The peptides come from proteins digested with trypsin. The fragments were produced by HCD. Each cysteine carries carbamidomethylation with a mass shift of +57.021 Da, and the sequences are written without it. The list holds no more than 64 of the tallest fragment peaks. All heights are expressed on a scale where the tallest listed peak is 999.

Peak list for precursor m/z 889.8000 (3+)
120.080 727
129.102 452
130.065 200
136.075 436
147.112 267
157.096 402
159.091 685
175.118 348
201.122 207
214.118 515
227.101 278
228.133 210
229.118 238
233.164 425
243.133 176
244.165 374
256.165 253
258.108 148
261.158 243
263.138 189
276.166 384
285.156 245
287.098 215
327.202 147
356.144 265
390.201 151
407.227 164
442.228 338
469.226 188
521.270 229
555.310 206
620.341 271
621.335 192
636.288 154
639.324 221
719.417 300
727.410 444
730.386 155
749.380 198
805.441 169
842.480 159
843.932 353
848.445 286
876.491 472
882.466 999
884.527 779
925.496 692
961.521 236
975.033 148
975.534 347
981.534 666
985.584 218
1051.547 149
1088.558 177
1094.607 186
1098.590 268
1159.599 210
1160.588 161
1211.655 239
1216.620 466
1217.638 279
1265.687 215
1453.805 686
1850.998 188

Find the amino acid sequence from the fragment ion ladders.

The precursor ion at m/z 889.8000 carries charge 3+, so its neutral mass is 2666.378 Da.

Beginning at water plus a proton (19.018), read the y ions from the C-terminus:
y1 147.112: +128.094 = K
y2 244.165: +97.053 = P
y3 407.227: +163.062 = Y
y4 521.270: +114.043 = N
y5 620.341: +99.071 = V
y6 719.417: +99.076 = V
y7 882.466: +163.049 = Y
y8 981.534: +99.068 = V
y9 1094.607: +113.073 = L/I
y11 1265.687: +171.080 = a gap that could be G + N
Last y ion to whole peptide (MH+): 1401.70 = an unresolved gap

Start at 1.007 (a proton) and follow the b series from the N-terminus:
b(n) 157.096: +156.089 = a gap that could be R, or G + V
b(n) 256.165: +99.069 = V
b(n) 442.228: +186.063 = a gap that could be W, or A + D, or E + G
b(n) 555.310: +113.082 = L/I
b(n) 805.441: +250.131 = a gap that could be H + L/I
b(n) 876.491: +71.050 = A
b(n) 1088.558: +212.067 = a gap that could be D + P
b(n) 1159.599: +71.041 = A
b(n) 1216.620: +57.021 = G

Between the cleavages of b 1216.620 and y 1265.687, by the precursor mass: 186.09 = W

Partial sequence: [156.089 Da]V[186.063 Da]L[250.131 Da]A[212.067 Da]AGW[171.080 Da]LVYVVNYPK. Any L could be I.

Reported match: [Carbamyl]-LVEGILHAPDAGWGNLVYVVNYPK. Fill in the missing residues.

156.089: [Carbamyl]-L, 156.090 by calculation
186.063: EG, 186.064 by calculation
250.131: LH, 250.143 by calculation
212.067: PD, 212.080 by calculation
171.080: GN, 171.064 by calculation
The whole peptide comes to 2666.386 Da, against 2666.378 measured.

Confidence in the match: secure
Peak labels:
* 147.112 = y1
* 244.165 = y2
* 407.227 = y3
* 521.270 = y4
* 620.341 = y5
* 719.417 = y6
* 882.466 = y7
* 981.534 = y8
* 1094.607 = y9
* 1265.687 = y11
* 157.096 = b1
* 256.165 = b2
* 442.228 = b4
* 555.310 = b5
* 805.441 = b7
* 876.491 = b8
* 1088.558 = b10
* 1159.599 = b11
* 1216.620 = b12
* 843.932 = b16++
* 390.201 = y3-NH3
* 129.102 = a1
* 201.122 = internal-VE-CO
* 214.118 = internal-VN
* 228.133 = internal-NL
* 229.118 = internal-VE
* 263.138 = internal-VY
* 285.156 = internal-GNL
* 327.202 = internal-NLV
* 136.075 = imm Y
* 159.091 = imm W